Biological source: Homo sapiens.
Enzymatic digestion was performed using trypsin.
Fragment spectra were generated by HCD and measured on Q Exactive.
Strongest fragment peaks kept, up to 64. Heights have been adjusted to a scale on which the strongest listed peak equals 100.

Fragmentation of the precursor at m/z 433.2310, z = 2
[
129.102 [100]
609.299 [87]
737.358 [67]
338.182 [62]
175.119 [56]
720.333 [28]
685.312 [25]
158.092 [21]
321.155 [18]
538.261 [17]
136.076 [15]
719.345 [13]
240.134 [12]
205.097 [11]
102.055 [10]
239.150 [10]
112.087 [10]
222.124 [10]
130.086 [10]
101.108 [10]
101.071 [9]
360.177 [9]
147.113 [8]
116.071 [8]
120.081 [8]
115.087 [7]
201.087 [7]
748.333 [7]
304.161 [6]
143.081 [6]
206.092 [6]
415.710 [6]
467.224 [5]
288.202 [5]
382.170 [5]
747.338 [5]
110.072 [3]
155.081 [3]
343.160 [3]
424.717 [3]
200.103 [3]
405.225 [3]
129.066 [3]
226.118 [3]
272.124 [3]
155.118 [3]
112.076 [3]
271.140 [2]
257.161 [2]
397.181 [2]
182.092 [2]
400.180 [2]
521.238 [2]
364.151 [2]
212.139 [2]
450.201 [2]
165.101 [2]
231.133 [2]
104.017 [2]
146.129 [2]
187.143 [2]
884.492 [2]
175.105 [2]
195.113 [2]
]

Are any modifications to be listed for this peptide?
No.

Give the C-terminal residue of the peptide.
It is arginine (R).

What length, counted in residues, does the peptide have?
Residue count: 7.

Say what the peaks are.
175.12 [y1 +R] | 338.18 [y2 +Y] | 467.22 [y3 +E] | 538.26 [y4 +A] | 609.30 [y5 +A] | 737.36 [y6 +Q] | 257.16 [b2 +KQ] | 158.09 [y1-NH3] | 321.16 [y2-NH3] | 450.20 [y3-NH3] | 521.24 [y4-NH3] | 719.35 [y6-H2O] | 720.33 [y6-NH3] | 360.18 [y6-H2O++] | 239.15 [b2-H2O] | 240.13 [b2-NH3] | 101.11 [a1] | 424.72 [prec-NH3++] | 115.09 [int AA-CO] | 143.08 [int AA] | 200.10 [int QA] | 201.09 [int AE] | 271.14 [int QAA] | 272.12 [int AAE] | 364.15 [int AEY] | 400.18 [int QAAE] | 101.07 [imm(Q)] | 102.06 [imm(E)] | 112.09 [imm(R-NH3)] | 136.08 [imm(Y)]

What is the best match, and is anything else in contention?
KQAAEYR
Certainty: firm

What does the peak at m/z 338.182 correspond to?
The m/z 338.182 peak is y2, meaning the last 2 residues (YR), charge 1+.

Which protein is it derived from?
Phosphatidylinositol 3-kinase regulatory subunit alpha (PIK3R1, P27986), residues 551 to 557.

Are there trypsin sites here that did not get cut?
1 left uncut: after K1.

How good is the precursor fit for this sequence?
The calculated m/z is 433.2300, so the error is +2.4 ppm.